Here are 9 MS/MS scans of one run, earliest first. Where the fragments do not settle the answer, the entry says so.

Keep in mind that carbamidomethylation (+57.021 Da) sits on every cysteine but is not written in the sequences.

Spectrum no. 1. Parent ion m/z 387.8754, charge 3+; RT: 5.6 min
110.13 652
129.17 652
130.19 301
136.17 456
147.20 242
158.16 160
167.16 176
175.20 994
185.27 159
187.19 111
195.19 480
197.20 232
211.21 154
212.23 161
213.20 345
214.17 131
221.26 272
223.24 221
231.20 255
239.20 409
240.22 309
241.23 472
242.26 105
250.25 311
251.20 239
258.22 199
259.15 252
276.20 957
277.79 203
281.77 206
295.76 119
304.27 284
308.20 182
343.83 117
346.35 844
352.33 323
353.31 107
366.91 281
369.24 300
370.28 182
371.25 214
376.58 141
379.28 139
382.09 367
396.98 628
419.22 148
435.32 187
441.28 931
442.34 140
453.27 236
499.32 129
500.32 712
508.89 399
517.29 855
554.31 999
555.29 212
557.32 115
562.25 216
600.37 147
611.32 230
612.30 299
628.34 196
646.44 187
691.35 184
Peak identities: 175.20 y1; 304.27 y2; 441.28 y3; 554.31 y4; 277.79 y4(2+); 691.35 y5; 346.35 y5(2+); 396.98 y6(2+); 517.29 y8(2+); 158.16 y1-NH3; 453.27 y7(2+) or b4-H2O; 382.09 p-H2O(3+); 110.13 Imm-H; 442.34 y3+i; 555.29 y4+i
Best hit: QQITHLHER (prob. 99%)
Mods: none | Backbone bonds with an ion: 7 of 8 | Taxon: Homo sapiens

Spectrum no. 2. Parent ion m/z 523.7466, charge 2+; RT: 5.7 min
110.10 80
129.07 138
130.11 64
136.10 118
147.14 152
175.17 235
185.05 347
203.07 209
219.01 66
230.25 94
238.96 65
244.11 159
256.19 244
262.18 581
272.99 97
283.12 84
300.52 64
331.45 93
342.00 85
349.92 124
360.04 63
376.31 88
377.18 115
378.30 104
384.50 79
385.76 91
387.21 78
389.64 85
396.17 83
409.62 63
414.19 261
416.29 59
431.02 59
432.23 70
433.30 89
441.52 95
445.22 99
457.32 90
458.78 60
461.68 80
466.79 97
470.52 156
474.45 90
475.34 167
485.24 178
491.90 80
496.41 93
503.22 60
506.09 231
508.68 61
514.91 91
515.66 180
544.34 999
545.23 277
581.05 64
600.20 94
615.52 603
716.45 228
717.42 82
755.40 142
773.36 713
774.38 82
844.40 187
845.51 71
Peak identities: 175.17 y1; 544.34 y5; 615.52 y6; 716.45 y7; 773.36 y8; 387.21 y8(2+); 844.40 y9; 203.07 b2; 432.23 b5; 503.22 b6; 755.40 y8-H2O; 185.05 b2-H2O; 256.19 b3-H2O; 414.19 b5-H2O; 485.24 b6-H2O; 514.91 p-H2O(2+); 545.23 y5+i; 717.42 y7+i; 774.38 y8+i; 845.51 y9+i
Best hit: DSAGTAPNGTR (prob. 99%)
Mods: none | Backbone bonds with an ion: 6 of 10 | Taxon: Homo sapiens

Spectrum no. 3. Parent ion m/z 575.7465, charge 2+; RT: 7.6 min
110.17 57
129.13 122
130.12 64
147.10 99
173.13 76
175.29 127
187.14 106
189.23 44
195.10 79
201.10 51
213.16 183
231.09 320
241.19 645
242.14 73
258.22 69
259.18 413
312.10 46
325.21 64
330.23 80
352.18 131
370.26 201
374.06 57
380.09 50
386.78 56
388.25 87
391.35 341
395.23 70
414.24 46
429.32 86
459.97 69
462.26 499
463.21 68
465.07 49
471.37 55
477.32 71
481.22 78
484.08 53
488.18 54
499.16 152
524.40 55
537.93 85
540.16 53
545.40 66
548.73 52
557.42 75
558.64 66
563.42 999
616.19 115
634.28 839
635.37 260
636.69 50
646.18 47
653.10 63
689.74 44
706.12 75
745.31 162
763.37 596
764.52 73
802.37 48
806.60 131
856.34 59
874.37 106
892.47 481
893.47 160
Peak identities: 175.29 y1; 391.35 y3; 462.26 y4; 563.42 y5; 634.28 y6; 763.37 y7; 892.47 y8; 259.18 b2; 388.25 b3; 545.40 y5-H2O; 745.31 y7-H2O; 874.37 y8-H2O; 241.19 b2-H2O; 370.26 b3-H2O; 499.16 b4-H2O; 231.09 a2; 463.21 y4+i; 635.37 y6+i; 764.52 y7+i; 893.47 y8+i
Best hit: EEEEATASER (prob. 99%)
Mods: none | Backbone bonds with an ion: 7 of 9 | Taxon: Homo sapiens

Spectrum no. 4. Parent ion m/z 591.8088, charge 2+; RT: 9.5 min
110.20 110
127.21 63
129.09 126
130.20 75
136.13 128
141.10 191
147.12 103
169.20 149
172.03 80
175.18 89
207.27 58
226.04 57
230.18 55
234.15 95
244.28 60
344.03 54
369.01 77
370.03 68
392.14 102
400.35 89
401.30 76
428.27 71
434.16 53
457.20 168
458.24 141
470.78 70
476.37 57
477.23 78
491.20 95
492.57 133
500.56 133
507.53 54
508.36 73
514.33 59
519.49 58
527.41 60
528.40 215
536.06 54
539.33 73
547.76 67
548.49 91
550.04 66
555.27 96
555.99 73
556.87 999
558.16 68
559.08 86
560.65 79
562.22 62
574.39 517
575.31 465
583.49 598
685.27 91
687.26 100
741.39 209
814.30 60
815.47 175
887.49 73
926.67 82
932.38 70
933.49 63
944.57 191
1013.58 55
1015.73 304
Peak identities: 147.12 y1; 400.35 y3; 457.20 y4; 685.27 y6; 814.30 y7; 169.20 b2; 369.01 b4; 129.09 y1-H2O; 539.33 y5-NH3; 141.10 a2
Best hit: APAEEEVGPRK (prob. 99%)
Mods: none | Backbone bonds with an ion: 6 of 10 | Taxon: Homo sapiens

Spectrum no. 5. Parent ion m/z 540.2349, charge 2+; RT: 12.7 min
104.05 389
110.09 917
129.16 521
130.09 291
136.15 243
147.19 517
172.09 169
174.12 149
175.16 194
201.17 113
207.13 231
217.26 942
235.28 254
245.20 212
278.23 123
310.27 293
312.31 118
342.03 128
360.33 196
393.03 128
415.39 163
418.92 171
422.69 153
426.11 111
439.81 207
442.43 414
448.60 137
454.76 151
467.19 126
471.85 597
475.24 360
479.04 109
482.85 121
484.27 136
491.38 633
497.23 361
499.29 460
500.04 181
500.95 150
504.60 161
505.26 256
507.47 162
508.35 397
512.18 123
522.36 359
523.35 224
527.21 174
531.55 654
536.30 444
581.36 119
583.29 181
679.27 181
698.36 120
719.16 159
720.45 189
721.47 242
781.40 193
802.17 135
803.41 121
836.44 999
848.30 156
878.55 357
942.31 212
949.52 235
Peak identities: 147.19 y1; 278.23 y2; 583.29 y5; 698.36 y6; 942.31 y8; 471.85 y8(2+); 235.28 b2; 497.23 b4; 129.16 y1-H2O; 217.26 b2-H2O; 207.13 a2; 531.55 p-H2O(2+); 104.05 Imm-M
Best hit: HPM(+15.99)DFGTMK (prob. 99%)
Mods: oxidation on M3 | Backbone bonds with an ion: 6 of 8 | Taxon: Homo sapiens

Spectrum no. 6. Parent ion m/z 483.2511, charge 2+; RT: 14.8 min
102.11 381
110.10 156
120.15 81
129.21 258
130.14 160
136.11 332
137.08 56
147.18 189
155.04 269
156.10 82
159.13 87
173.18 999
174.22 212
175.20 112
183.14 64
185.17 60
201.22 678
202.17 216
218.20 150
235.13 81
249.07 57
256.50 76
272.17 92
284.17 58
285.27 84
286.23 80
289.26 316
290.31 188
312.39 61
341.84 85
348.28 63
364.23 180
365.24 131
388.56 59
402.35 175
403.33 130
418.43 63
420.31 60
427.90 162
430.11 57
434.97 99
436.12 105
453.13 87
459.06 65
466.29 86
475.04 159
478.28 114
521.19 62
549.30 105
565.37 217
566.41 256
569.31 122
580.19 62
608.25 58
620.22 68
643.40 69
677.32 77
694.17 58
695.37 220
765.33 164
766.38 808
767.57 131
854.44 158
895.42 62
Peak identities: 147.18 y1; 218.20 y2; 289.26 y3; 402.35 y4; 565.37 y5; 765.33 y7; 201.22 b2; 272.17 b3; 129.21 y1-H2O; 183.14 b2-H2O; 173.18 a2; 136.11 Imm-Y
Best hit: AEAEYIAAK (prob. 99%)
Mods: none | Backbone bonds with an ion: 7 of 8 | Taxon: Homo sapiens

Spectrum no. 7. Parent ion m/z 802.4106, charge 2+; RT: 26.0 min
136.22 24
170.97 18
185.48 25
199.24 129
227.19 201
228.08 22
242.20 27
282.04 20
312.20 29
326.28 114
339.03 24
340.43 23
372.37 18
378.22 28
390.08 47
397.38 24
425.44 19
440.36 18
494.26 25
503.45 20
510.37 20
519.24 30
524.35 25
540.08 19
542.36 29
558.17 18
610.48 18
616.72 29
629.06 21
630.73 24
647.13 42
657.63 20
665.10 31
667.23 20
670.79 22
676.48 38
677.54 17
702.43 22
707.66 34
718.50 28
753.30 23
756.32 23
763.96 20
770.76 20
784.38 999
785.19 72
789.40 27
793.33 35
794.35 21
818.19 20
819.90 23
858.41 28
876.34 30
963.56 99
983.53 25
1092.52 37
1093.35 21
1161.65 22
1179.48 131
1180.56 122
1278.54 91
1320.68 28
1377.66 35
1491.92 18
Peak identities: 390.08 y3; 519.24 y4; 789.40 y7; 876.34 y8; 963.56 y9; 1092.52 y10; 1179.48 y11; 1278.54 y12; 1377.66 y13; 227.19 b2; 326.28 b3; 858.41 y8-H2O; 1161.65 y11-H2O; 494.26 b5-H2O; 199.24 a2; 397.38 a4; 1093.35 y10+i; 1180.56 y11+i
Best hit: LLVVSESSAAQEQDK (prob. 99%)
Mods: none | Backbone bonds with an ion: 9 of 14 | Taxon: Homo sapiens

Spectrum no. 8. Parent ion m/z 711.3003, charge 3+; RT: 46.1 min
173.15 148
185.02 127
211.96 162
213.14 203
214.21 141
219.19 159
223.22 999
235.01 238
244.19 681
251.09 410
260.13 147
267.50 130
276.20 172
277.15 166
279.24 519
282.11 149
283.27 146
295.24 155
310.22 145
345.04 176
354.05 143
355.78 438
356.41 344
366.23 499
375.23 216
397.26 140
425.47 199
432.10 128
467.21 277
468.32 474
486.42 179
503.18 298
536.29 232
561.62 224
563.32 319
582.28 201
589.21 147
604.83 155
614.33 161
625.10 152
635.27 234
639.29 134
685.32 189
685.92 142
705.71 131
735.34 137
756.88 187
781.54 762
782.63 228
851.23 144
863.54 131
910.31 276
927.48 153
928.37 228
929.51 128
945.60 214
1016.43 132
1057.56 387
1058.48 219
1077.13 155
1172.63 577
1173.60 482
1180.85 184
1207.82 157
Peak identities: 244.19 y2; 355.78 y8(2+); 781.54 y9; 928.37 y10; 685.32 y13(2+); 851.23 y16(2+); 345.04 b3; 432.10 b4; 1057.56 b9; 468.32 y5-NH3; 213.14 b2-NH3; 735.34 a7; 705.71 p-H2O(3+); 782.63 y9+i; 929.51 y10+i; 1058.48 b9+i
Best hit: DNDSESDYMFM(+15.99)APGAGAIPK (prob. 80%); DNDSESDYM(+15.99)FMAPGAGAIPK (prob. 15%)
Taxon: Homo sapiens

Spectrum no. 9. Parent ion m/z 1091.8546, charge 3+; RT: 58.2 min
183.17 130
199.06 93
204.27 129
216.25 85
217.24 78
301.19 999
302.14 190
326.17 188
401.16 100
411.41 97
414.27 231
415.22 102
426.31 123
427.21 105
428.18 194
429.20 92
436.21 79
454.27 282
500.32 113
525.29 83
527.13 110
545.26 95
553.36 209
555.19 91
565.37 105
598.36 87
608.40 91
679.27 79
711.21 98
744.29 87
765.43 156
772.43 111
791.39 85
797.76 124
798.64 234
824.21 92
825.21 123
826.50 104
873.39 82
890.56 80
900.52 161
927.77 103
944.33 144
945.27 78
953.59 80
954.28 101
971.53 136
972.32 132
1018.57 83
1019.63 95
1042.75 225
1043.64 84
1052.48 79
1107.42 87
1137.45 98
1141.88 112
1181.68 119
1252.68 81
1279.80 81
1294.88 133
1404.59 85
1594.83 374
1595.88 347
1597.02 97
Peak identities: 204.27 y2; 301.19 y3; 414.27 y4; 900.52 y8; 971.53 y9; 1594.83 y15; 1019.63 y19(2+); 216.25 b2; 545.26 b5; 744.29 b7; 873.39 b8; 944.33 b9; 525.29 y5-H2O; 953.59 y9-H2O; 199.06 b2-NH3; 428.18 b4-H2O; 598.36 b6-H2O; 1107.42 b10 or b20-H2O(2+); 945.27 b9+i; 1595.88 y15+i
Best hit: TNETVAQEAYESEVQPLDQVAAEEVELPGK (prob. 99%)
Mods: none | Backbone bonds with an ion: 12 of 29 | Taxon: Homo sapiens

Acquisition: Species in the dataset: Homo sapiens and Human coronavirus OC43. Recorded for this sample: strain: HEK293; material: cells. The enzyme used for digestion was trypsin. Instrument: Orbitrap Fusion Lumos (fragmentation by HCD). Low-resolution MS/MS; allow 0.5 m/z on fragment masses.